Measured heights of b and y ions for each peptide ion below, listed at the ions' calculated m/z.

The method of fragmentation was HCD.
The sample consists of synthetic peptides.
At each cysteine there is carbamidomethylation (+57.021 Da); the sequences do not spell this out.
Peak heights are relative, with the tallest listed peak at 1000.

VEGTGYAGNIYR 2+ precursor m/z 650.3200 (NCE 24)
(175.119 276) y1+
(229.118 983) b2+
(286.140 221) b3+
(338.182 189) y2+
(387.187 180) b4+
(536.265 528) y10++
(565.309 157) y4+
(600.786 328) y11++
(607.272 345) b6+
(622.331 859) y5+
(693.368 880) y6+
(735.331 143) b8+
(856.431 335) y7+
(913.453 714) y8+
(1014.500 249) y9+
(1071.522 1000) y10+

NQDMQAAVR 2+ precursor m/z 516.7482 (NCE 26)
(175.119 123) y1+
(243.109 371) b2+
(272.664 6) y5++
(274.187 97) y2+
(338.184 14) y6++
(345.224 149) y3+
(358.136 149) b3+
(416.262 289) y4+
(459.727 70) y8++
(489.176 37) b4+
(544.320 276) y5+
(617.235 14) b5+
(675.361 326) y6+
(688.272 10) b6+
(759.309 8) b7+
(790.388 1000) y7+
(858.377 6) b8+
(918.446 11) y8+

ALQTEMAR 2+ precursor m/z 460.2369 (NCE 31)
(175.119 216) y1+
(185.128 229) b2+
(246.156 176) y2+
(313.187 39) b3+
(368.176 10) y6++
(377.197 276) y3+
(424.718 6) y7++
(506.239 284) y4+
(607.287 961) y5+
(735.345 1000) y6+
(848.429 21) y7+

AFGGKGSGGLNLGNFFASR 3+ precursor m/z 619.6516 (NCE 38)
(175.119 231) y1+
(219.113 142) b2+
(262.151 103) y2+
(276.134 19) b3+
(333.188 244) y3+
(461.251 23) b5+
(473.741 20) b11++
(480.257 394) y4+
(518.272 58) b6+
(530.283 16) b12++
(605.304 24) b7+
(627.325 278) y5+
(719.347 164) b9+
(741.368 300) y6+
(798.389 1000) y7+
(798.402 1000) b17++
(832.431 163) b10+
(911.473 201) y8+
(946.474 214) b11+
(1025.516 74) y9+
(1252.643 12) y12+

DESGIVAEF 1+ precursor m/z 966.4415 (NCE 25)
(245.077 75) b2+
(295.129 149) y2+
(332.109 76) b3+
(389.130 386) b4+
(465.234 225) y4+
(502.214 1000) b5+
(601.283 751) b6+
(672.320 542) b7+
(801.362 442) b8+

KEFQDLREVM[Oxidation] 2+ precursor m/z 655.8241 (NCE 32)
(166.053 410) y1+
(258.145 229) b2+
(265.122 90) y2+
(405.213 152) b3+
(459.246 42) b7++
(523.767 235) b8++
(527.255 24) y8++
(550.265 148) y4+
(573.301 327) b9++
(648.299 310) b5+
(663.349 709) y5+
(761.383 72) b6+
(778.376 496) y6+
(906.435 427) y7+
(917.484 63) b7+
(1046.526 75) b8+
(1053.503 1000) y8+
(1145.595 76) b9+
(1182.546 488) y9+

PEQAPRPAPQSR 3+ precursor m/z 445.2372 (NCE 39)
(175.119 234) y1+
(227.103 196) b2+
(244.135 37) y4++
(262.151 37) y2+
(328.180 26) y6++
(355.161 52) b3+
(424.225 26) b8++
(426.198 34) b4+
(454.757 248) y8++
(487.262 177) y4+
(490.275 236) y9++
(536.780 52) b10++
(554.305 680) y10++
(558.299 37) y5+
(618.826 1000) y11++
(655.352 533) y6+

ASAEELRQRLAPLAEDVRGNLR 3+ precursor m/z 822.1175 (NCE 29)
(159.076 18) b2+
(175.119 202) y1+
(288.203 35) y2+
(357.722 622) y6++
(415.236 89) y7++
(459.267 82) y4+
(521.275 87) b9++
(577.817 29) b10++
(613.336 67) b11++
(620.344 36) y11++
(712.404 49) y13++
(714.437 343) y6+
(718.404 30) b13++
(757.384 54) b7+
(790.455 35) y14++
(818.444 222) b15++
(829.464 92) y7+
(854.484 59) y15++
(875.958 1000) b16++
(925.492 30) b17++
(1003.543 27) b18++
(1089.075 33) b20++
(1145.617 74) b21++
(1154.628 87) b10+
(1750.908 37) b16+

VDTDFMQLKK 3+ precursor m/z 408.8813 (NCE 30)
(147.113 604) y1+
(215.103 545) b2+
(275.208 622) y2+
(316.150 11) b3+
(324.199 54) y5++
(388.292 456) y3+
(397.733 469) y6++
(431.177 53) b4+
(455.247 354) y7++
(505.771 446) y8++
(516.350 484) y4+
(563.284 478) y9++
(578.246 19) b5+
(647.391 979) y5+
(794.459 1000) y6+
(909.486 885) y7+
(1010.534 15) y8+

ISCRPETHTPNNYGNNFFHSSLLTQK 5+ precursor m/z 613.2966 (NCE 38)
(147.113 1000) y1+
(201.123 520) b2+
(275.171 380) y2+
(376.219 965) y3+
(457.259 457) y8++
(489.303 247) y4+
(491.232 442) b8++
(517.255 193) b4+
(530.793 148) y9++
(541.756 672) b9++
(543.248 95) b14+++
(590.282 144) b10++
(602.387 121) y5+
(604.327 108) y10++
(647.304 673) b11++
(661.349 151) y11++
(689.419 230) y6+
(704.325 835) b12++
(718.370 157) y12++
(743.350 306) b6+
(746.881 399) y13++
(776.451 681) y7+
(844.398 341) b7+
(913.510 604) y8+
(942.455 124) y16++
(981.457 389) b8+
(1060.579 265) y9+
(1082.505 583) b9+

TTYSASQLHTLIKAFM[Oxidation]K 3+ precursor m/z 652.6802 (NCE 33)
(147.113 976) y1+
(203.103 1000) b2+
(294.148 383) y2+
(377.220 193) y6++
(441.217 323) y3+
(512.254 314) y4+
(552.815 238) y9++
(640.349 232) y5+
(716.903 224) y12++
(752.421 395) y13++
(753.433 450) y6+
(795.937 533) y14++
(877.469 711) y15++
(967.565 263) y8+
(1104.623 201) y9+